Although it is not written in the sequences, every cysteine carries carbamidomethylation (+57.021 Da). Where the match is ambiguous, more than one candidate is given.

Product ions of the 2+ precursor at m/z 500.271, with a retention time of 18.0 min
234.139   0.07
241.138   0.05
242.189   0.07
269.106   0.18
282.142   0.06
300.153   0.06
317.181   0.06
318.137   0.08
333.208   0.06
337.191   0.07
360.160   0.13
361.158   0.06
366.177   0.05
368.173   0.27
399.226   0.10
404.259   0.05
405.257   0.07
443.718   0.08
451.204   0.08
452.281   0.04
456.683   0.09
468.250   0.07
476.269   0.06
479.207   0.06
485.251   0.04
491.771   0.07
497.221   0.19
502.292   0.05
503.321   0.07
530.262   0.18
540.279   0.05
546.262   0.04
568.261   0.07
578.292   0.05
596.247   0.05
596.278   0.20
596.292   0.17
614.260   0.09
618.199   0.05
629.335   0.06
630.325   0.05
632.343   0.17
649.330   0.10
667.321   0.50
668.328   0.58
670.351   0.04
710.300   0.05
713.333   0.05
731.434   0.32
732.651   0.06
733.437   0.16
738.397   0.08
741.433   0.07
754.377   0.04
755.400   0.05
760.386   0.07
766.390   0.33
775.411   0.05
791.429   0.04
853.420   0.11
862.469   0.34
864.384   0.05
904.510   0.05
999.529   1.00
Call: HMVEVAVSK (prob. 99%)
PTMs: none | Chemical formula: C43H74N12O13S | Calculated monoisotopic mass: 998.5219 Da | Intensity explained: 52% | Organism: Flavobacterium johnsoniae | Measured neutral mass: 998.527 Da | Order not shown by the fragments: none
Fragment ions: 999.529 is precursor, 667.321 is b6, 862.469 is y8, 766.390 is b7, 731.434 is y7, 368.173 is b3, 497.221 is b4, 269.106 is b2, 596.292 is b5, 360.160 is int. MVE, 853.420 is b8, 399.226 is int. VEVA, 738.397 is a7, 503.321 is y5, 479.207 is b4-H2O, 300.153 is int. EVA, 282.142 is int. EVA-H2O, 333.208 is y3

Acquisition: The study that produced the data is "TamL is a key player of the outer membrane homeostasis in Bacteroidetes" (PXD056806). Organism of origin: Flavobacterium johnsoniae. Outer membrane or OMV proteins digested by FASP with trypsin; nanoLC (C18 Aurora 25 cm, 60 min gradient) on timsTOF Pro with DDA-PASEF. The proteins underwent trypsin digestion. Which instrument? timsTOF Pro.